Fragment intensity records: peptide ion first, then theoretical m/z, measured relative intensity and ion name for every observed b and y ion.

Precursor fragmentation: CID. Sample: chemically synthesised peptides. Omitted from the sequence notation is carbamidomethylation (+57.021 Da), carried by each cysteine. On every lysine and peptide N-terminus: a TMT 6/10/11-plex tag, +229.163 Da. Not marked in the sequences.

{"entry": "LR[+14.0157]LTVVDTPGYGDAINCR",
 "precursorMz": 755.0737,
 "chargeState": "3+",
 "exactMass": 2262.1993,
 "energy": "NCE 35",
 "ms2": [[335.150,2,"y2"],[343.254,2,"b1"],[374.674,1,"y6++"],[413.789,4,"b5++"],[449.193,7,"y3"],[463.323,4,"b6++"],[484.716,4,"y8++"],[513.371,1,"b2"],[520.837,100,"b7++"],[562.277,43,"y4"],[571.361,25,"b8++"],[612.277,7,"y11++"],[619.887,4,"b9++"],[626.455,3,"b3"],[633.314,35,"y5"],[648.398,13,"b10++"],[719.325,8,"y13++"],[727.503,16,"b4"],[729.930,17,"b11++"],[748.341,9,"y6"],[805.362,22,"y7"],[815.954,34,"b13++"],[826.571,6,"b5"],[851.472,9,"b14++"],[875.925,1,"y16++"],[908.014,2,"b15++"],[925.640,7,"b6"],[960.983,2,"y17++"],[965.036,2,"b16++"],[968.425,7,"y8"],[1025.447,14,"y9"],[1040.667,9,"b7"],[1045.051,10,"b17++"],[1122.500,26,"y10"],[1141.714,17,"b8"],[1223.547,20,"y11"],[1295.788,3,"b10"],[1338.574,3,"y12"],[1437.643,1,"y13"]]}

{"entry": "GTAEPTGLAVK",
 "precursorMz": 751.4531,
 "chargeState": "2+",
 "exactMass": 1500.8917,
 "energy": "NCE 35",
 "ms2": [[287.192,4,"b1"],[358.747,1,"y5++"],[376.276,51,"y1"],[388.239,12,"b2"],[459.276,21,"b3"],[475.344,20,"y2"],[546.381,22,"y3"],[588.319,92,"b4"],[659.465,10,"y4"],[685.372,13,"b5"],[716.487,15,"y5"],[786.419,6,"b6"],[817.534,7,"y6"],[843.441,10,"b7"],[914.587,100,"y7"],[956.525,22,"b8"],[1027.562,24,"b9"],[1043.630,13,"y8"],[1114.667,8,"y9"],[1126.631,27,"b10"],[1215.715,4,"y10"]]}

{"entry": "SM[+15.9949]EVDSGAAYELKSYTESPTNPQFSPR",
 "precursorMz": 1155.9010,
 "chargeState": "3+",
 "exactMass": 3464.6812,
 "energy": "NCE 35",
 "ms2": [[731.383,25,"y6"],[807.376,19,"b5"],[845.426,6,"y7"],[928.479,19,"b13++"],[984.505,12,"y15++"],[1041.047,25,"y16++"],[1043.527,31,"y9"],[1053.527,12,"b15++"],[1093.503,12,"b9"],[1104.051,6,"b16++"],[1105.568,31,"y17++"],[1130.559,31,"y10"],[1168.572,25,"b17++"],[1187.100,6,"y18++"],[1212.088,12,"b18++"],[1258.137,6,"y20++"],[1259.601,12,"y11"],[1330.164,100,"y22++"],[1360.649,19,"y12"],[1368.160,31,"b21++"],[1385.609,12,"b11"],[1387.677,19,"y23++"],[1437.211,25,"y24++"],[1480.715,6,"b23++"],[1523.713,12,"y13"],[1610.745,25,"y14"],[1646.292,6,"b26++"]]}

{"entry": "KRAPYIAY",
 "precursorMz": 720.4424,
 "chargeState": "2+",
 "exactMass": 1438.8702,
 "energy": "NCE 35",
 "ms2": [[366.202,2,"y3"],[456.313,4,"b4++"],[529.266,30,"y4"],[537.845,46,"b5++"],[587.428,8,"b1"],[594.387,77,"b6++"],[626.318,5,"y5"],[629.905,100,"b7++"],[697.356,10,"y6"],[743.529,6,"b2"],[814.566,4,"b3"],[853.457,5,"y7"],[1074.682,2,"b5"],[1187.766,1,"b6"]]}